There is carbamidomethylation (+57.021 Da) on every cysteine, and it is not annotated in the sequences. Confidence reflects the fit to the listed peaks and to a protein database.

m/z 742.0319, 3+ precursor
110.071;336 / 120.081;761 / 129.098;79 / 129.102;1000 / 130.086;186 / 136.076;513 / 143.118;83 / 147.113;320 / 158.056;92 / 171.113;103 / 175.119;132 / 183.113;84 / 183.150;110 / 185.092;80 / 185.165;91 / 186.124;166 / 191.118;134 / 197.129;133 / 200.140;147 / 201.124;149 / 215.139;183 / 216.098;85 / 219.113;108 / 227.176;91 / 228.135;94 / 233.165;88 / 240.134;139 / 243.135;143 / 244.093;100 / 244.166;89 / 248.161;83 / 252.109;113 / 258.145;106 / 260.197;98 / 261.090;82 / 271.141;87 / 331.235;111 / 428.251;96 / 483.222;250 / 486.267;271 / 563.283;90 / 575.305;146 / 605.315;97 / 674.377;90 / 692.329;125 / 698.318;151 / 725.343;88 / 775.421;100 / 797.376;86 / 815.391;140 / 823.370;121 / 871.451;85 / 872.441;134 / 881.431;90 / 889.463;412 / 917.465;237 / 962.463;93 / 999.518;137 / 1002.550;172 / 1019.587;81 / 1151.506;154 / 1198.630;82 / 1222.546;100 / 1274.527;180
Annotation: 147.113: y1 +K | 260.197: y2 +I | 331.235: y3 +A | 575.305: y5 +ED | 674.377: y6 +V | 775.421: y7 +T | 889.463: y8 +N | 1002.550: y9 +I | 815.391: b7 | 962.463: b8 +F | 1222.546: b10 +ME | 725.343: b12^2 +IN | 129.102: y1-H2O | 130.086: y1-NH3 | 428.251: y4-H2O | 871.451: y8-H2O | 872.441: y8-NH3 | 797.376: b7-H2O | 243.135: a2 | 120.081: Imm-F
Proposed sequence: (+42.01)-N(+0.98)IEKGTEFMEINTVEDAIK
Match probability: 99%
Lower-ranked matches: n/a
Modifications: acetylation on the N-terminus and deamidation on N1; Elemental formula: C96H154N22O36S; Mass error: +5.5 ppm

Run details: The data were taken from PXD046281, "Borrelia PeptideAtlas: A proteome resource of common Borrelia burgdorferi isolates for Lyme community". Biological source: Borreliella burgdorferi. Sample conditions: run type: fraction series; strain: B31-5A4; extract: total proteome, high pH reversed-phase fractionation; fraction: fraction 11.